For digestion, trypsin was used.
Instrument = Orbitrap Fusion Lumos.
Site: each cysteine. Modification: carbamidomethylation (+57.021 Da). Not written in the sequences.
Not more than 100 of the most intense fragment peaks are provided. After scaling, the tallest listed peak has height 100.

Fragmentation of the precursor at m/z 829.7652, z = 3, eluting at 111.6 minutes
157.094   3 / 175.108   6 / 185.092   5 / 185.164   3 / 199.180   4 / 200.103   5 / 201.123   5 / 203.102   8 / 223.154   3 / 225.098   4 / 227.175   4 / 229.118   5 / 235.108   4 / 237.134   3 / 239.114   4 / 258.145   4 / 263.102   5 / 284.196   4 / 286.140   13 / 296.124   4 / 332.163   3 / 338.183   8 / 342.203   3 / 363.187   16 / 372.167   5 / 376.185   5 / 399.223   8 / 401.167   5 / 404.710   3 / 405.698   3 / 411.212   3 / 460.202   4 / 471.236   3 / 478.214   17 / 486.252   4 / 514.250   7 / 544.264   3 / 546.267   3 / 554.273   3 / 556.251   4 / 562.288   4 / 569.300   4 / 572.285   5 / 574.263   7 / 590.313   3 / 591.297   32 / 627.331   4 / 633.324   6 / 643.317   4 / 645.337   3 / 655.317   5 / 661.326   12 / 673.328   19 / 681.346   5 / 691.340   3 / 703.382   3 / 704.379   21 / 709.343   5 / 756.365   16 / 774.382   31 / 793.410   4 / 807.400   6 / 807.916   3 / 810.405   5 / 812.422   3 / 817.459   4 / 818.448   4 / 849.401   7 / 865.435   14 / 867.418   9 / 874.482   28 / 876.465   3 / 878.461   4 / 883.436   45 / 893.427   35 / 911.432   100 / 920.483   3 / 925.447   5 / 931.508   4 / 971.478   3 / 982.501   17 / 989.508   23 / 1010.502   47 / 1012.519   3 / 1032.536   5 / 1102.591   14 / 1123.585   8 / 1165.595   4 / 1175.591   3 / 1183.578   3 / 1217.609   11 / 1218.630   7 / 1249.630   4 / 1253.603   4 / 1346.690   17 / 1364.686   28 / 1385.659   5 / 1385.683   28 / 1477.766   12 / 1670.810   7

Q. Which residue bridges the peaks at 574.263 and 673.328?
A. The two peaks differ by 99.065; this matches valine (V), residue mass 99.068.

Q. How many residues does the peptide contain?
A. Number of residues: 22.

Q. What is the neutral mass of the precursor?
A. Result 2486.274 Da; calc: (m/z − 1.00728) × 3.

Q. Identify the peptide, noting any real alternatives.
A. TTFSHVTHVIFDLDGLILDSEK (secure)

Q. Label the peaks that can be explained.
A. 363.19 -> y3+; 478.21 -> y4+; 591.30 -> y5+; 704.38 -> y6+; 817.46 -> y7+; 874.48 -> y8+; 989.51 -> y9+; 1102.59 -> y10+; 1217.61 -> y11+; 1364.69 -> y12+; 1477.77 -> y13+; 203.10 -> b2+; 574.26 -> b5+; 673.33 -> b6+; 774.38 -> b7+; 911.43 -> b8+; 1010.50 -> b9+; 1123.59 -> b10+; 562.29 -> b10++; 1385.68 -> b12+; 807.40 -> b14++; 1670.81 -> b15+; 258.15 -> y2-H2O+; 460.20 -> y4-H2O+; 486.25 -> y9-H2O++; 1346.69 -> y12-H2O+; 185.09 -> b2-H2O+; 332.16 -> b3-H2O+; 556.25 -> b5-H2O+; 655.32 -> b6-H2O+; 756.37 -> b7-H2O+; 893.43 -> b8-H2O+; 883.44 -> b16-H2O++; 175.11 -> a2+; 546.27 -> a5+; 645.34 -> a6+; 982.50 -> a9+; 199.18 -> internal-LI-CO; 201.12 -> internal-VT; 225.10 -> internal-SH; 227.18 -> internal-LI; 229.12 -> internal-DL; 235.11 -> internal-FS; 237.13 -> internal-HV; 239.11 -> internal-TH; 263.10 -> internal-FD; 284.20 -> internal-GLI; 286.14 -> internal-LDG; 338.18 -> internal-HVT; 342.20 -> internal-ILD; 372.17 -> internal-FSH; 376.19 -> internal-IFD; 399.22 -> internal-LDGL; 401.17 -> internal-DLDG; 471.24 -> internal-FSHV